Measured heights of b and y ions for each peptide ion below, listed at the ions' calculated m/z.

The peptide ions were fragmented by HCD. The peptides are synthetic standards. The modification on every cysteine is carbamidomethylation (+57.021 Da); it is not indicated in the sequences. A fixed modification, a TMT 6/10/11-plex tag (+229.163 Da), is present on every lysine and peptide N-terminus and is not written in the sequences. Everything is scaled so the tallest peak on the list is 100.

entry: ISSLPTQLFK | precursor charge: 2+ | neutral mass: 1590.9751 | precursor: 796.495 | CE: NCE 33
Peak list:
1249.735   33 "y(9)"
1216.714   9 "b(9)"
1162.703   9 "y(8)"
1075.671   9 "y(7)"
1069.646   12 "b(8)"
962.587   100 "y(6)"
956.561   13 "b(7)"
865.534   6 "y(5)"
828.503   7 "b(6)"
764.487   12 "y(4)"
727.455   3 "b(5)"
636.428   20 "y(3)"
630.402   100 "b(4)"
538.339   2 "y(7)++"
523.344   36 "y(2)"
517.318   54 "b(3)"
481.797   5 "y(6)++"
430.286   23 "b(2)"
376.276   49 "y(1)"
343.254   55 "b(1)"
//

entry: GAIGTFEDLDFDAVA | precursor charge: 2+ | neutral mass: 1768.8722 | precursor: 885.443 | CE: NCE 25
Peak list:
1581.763   13 "b(13)"
1510.726   10 "b(12)"
1395.699   11 "b(11)"
1248.631   84 "b(10)"
1133.604   56 "b(9)"
1020.520   100 "b(8)"
905.493   72 "b(7)"
776.450   60 "b(6)"
629.382   58 "b(5)"
528.334   13 "b(4)"
471.313   52 "b(3)"
358.229   20 "b(2)"
189.123   9 "y(2)"
//

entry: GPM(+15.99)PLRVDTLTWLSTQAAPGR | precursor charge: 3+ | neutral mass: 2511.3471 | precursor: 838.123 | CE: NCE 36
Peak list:
1615.844   14 "y(15)"
1516.775   7 "y(14)"
1401.749   64 "y(13)"
1300.701   14 "y(12)"
1187.617   43 "y(11)"
1169.625   7 "b(20)++"
1086.569   43 "y(10)"
1021.551   7 "b(16)++"
991.545   43 "y(18)++"
957.521   7 "b(15)++"
906.998   7 "b(14)++"
900.490   57 "y(9)"
863.482   21 "b(13)++"
806.940   36 "b(12)++"
787.406   100 "y(8)"
713.900   21 "b(11)++"
701.378   14 "y(13)++"
700.374   29 "y(7)"
663.376   7 "b(10)++"
599.326   21 "y(6)"
556.310   50 "b(8)++"
531.280   21 "b(3)"
471.267   29 "y(5)"
449.263   7 "b(6)++"
400.230   21 "y(4)"
329.193   50 "y(3)"
287.192   29 "b(1)"
175.119   36 "y(1)"
//

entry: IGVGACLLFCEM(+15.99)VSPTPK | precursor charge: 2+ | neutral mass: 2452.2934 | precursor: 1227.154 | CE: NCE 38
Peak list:
1449.743   4 "b(11)"
1320.701   2 "b(10)"
1160.670   6 "b(9)"
1013.602   16 "b(8)"
900.517   17 "b(7)"
857.529   4 "y(6)"
787.433   18 "b(6)"
758.461   17 "y(5)"
671.429   29 "y(4)"
627.403   11 "b(5)"
574.376   5 "y(3)"
556.366   12 "b(4)"
499.344   14 "b(3)"
473.328   100 "y(2)"
400.276   18 "b(2)"
376.276   31 "y(1)"
343.254   17 "b(1)"
//

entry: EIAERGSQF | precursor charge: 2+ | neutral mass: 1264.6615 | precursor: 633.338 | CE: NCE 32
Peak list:
972.531   4 "b(7)"
907.463   73 "y(8)"
794.379   39 "y(7)"
723.342   10 "y(6)"
672.377   68 "b(4)"
594.299   36 "y(5)"
550.799   100 "b(8)++"
543.334   45 "b(3)"
486.769   23 "b(7)++"
472.297   37 "b(2)"
443.253   10 "b(6)++"
438.198   2 "y(4)"
414.742   51 "b(5)++"
381.177   2 "y(3)"
359.213   69 "b(1)"
294.145   11 "y(2)"
166.086   14 "y(1)"
//

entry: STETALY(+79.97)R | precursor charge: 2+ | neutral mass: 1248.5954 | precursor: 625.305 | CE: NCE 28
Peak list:
1075.491   60 "b(7)"
933.408   26 "y(7)"
832.461   52 "b(6)"
719.377   42 "b(5)"
703.317   75 "y(5)"
648.340   17 "b(4)"
602.270   18 "y(4)"
547.292   77 "b(3)"
531.233   8 "y(3)"
418.250   15 "b(2)"
418.149   12 "y(2)"
317.202   38 "b(1)"
175.119   100 "y(1)"
//

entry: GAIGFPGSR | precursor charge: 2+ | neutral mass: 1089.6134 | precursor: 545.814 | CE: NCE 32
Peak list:
916.509   19 "b(8)"
829.477   15 "b(7)"
804.436   13 "y(8)"
733.399   17 "y(7)"
675.403   100 "b(5)"
620.315   23 "y(6)"
563.294   4 "y(5)"
528.334   43 "b(4)"
471.313   19 "b(3)"
416.225   26 "y(4)"
358.229   24 "b(2)"
287.192   11 "b(1)"
175.119   48 "y(1)"
//